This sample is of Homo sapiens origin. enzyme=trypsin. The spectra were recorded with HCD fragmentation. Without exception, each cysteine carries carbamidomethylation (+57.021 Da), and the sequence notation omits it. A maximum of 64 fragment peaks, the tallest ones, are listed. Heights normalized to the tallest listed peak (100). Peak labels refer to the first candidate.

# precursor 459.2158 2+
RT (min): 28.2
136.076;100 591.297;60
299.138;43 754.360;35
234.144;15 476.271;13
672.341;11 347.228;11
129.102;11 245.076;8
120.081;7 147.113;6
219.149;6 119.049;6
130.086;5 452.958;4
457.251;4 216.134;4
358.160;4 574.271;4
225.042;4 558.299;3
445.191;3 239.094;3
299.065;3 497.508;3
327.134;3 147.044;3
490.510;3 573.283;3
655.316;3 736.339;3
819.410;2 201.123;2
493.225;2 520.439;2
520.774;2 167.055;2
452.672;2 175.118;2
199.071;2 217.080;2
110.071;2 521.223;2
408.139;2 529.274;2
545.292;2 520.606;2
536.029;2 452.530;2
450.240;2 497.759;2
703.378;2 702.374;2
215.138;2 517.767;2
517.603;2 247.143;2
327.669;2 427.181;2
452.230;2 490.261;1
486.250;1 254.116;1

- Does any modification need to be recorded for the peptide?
  Yes, deamidation on N3.

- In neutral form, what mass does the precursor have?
  That works out to 916.417 Da: (m/z − 1.00728) × 2.

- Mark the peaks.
  147.11: y1 | 234.14: y2 | 347.23: y3 | 476.27: y4 | 591.30: y5 | 754.36: y6 | 327.13: b2 | 129.10: y1-H2O | 130.09: y1-NH3 | 216.13: y2-H2O | 573.28: y5-H2O | 574.27: y5-NH3 | 299.14: a2 | 201.12: LS internal | 217.08: N[+0.9840]E-CO internal | 245.08: N[+0.9840]E internal | 358.16: N[+0.9840]EL internal | 408.14: YN[+0.9840]E internal | 445.19: N[+0.9840]ELS internal | 521.22: YN[+0.9840]EL internal | 136.08: Imm-Y

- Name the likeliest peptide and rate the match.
  YYN[+0.9840]ELSK
Probability correct: 99%

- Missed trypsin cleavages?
  The peptide contains none.

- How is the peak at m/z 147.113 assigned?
  You are looking at y1 at m/z 147.113, which corresponds to the last residue (K), charge 1+.

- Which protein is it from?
  4-galactosyl-N-acetylglucosaminide 3-alpha-L-fucosyltransferase 9 (FUT9, Q9Y231), residues 205 to 211.

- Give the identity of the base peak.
  Ion Imm-Y is the peak at m/z 136.076: the immonium ion of tyrosine.